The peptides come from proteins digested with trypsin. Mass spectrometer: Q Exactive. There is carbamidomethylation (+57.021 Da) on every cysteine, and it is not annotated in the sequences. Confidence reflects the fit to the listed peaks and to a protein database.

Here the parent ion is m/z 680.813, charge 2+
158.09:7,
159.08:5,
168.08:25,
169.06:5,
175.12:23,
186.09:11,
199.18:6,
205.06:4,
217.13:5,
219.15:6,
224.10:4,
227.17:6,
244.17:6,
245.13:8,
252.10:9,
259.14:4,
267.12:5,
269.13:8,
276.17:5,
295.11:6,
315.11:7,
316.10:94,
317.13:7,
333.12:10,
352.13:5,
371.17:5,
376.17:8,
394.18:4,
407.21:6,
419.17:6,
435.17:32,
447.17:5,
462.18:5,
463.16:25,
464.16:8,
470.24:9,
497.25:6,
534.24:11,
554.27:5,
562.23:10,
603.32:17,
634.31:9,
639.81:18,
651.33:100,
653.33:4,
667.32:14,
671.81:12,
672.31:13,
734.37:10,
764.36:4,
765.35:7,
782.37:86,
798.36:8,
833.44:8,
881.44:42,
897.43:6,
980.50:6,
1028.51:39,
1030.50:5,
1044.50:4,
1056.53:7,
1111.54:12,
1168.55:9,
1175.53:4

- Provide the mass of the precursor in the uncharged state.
  1359.611 Da, from (m/z − 1.00728) × 2.

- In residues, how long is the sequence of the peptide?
  Its length is 11 residues.

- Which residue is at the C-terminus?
  Arginine (R)

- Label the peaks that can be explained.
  [(158.09, "a(2)"), (168.08, "b(2)-H2O"), (169.06, "b(2)-NH3"), (175.12, "y(1)"), (186.09, "b(2)"), (205.06, "int. GM[Oxidation]"), (217.13, "int. PF-CO"), (245.13, "int. PF"), (259.14, "y(2)-NH3"), (267.12, "int. M[Oxidation]F-CO"), (269.13, "b(3)-CH4SO"), (276.17, "y(2)"), (295.11, "int. M[Oxidation]F"), (315.11, "b(3)-H2O"), (316.10, "b(3)-NH3"), (333.12, "b(3)"), (352.13, "int. GM[Oxidation]F"), (376.17, "int. MPF"), (394.18, "int. M[Oxidation]FV"), (407.21, "y(3)"), (462.18, "b(4)-H2O"), (463.16, "b(4)-NH3"), (554.27, "y(4)"), (562.23, "b(5)-NH3"), (634.31, "y(5)-NH3"), (651.33, "y(5)"), (671.81, "precursor-H2O++"), (672.31, "precursor-H2O++ 13C"), (764.36, "y(6)-H2O"), (765.35, "y(6)-NH3"), (782.37, "y(6)"), (881.44, "y(7)"), (1028.51, "y(8)"), (1111.54, "y(9)-CH4SO")]

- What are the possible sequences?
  {"QGM[Oxidation]FVMPFMTR": "99%"}

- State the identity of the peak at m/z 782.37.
  m/z: 782.37 | Ion: y(6) | Description: the last 6 residues (MPFMTR), charge 1+